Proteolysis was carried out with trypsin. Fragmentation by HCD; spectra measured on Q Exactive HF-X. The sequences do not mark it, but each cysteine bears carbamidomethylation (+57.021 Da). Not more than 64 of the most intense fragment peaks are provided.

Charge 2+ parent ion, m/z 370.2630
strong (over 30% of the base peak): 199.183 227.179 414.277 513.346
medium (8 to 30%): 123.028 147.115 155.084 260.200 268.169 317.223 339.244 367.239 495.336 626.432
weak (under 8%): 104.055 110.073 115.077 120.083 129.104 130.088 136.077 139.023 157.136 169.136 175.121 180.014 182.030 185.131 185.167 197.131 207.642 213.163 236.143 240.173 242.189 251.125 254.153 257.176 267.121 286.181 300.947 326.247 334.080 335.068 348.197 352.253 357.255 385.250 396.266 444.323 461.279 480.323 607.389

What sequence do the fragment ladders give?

The precursor m/z of 370.2630 at charge 2+ translates to a neutral mass of 738.511 Da.

With water plus a proton (19.018) as the starting point, the y ladder from the C-terminus reads:
y1 147.115: +128.097 = K
y2 260.200: +113.085 = L/I
y3 317.223: +57.023 = G
y4 414.277: +97.054 = P
y5 513.346: +99.069 = V
y6 626.432: +113.086 = L/I
Beyond the last y ion, up to the whole peptide (MH+): 113.09 = L/I

In the b series, reading runs from the N-terminus and begins at a proton (1.007):
b2 227.179: +226.172 = a mass that would fit L/I + L/I
b3 326.247: +99.068 = V
b5 480.323: +154.076 = a gap (could be G + P, in either order)
Going from the last b ion to the whole peptide (MH+ minus water): 241.19 = a gap (could be K + L/I, in either order)

The sequence assigned to this spectrum is LLVPGIK, and its computed mass is 738.500 Da. These steps cannot tell L from I.

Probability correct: 0.99
Identified fragments: 147.115: y1; 260.200: y2; 317.223: y3; 414.277: y4; 207.642: y4^2+; 513.346: y5; 257.176: y5^2+; 626.432: y6; 227.179: b2; 326.247: b3; 480.323: b5; 129.104: y1-H2O; 130.088: y1-NH3; 242.189: y2-H2O; 396.266: y4-H2O; 199.183: a2; 155.084: internal-PG; 169.136: internal-VP-CO; 185.167: internal-LV-CO; 197.131: internal-VP; 213.163: internal-LV; 254.153: internal-VPG; 268.169: internal-PGI; 367.239: internal-LVPG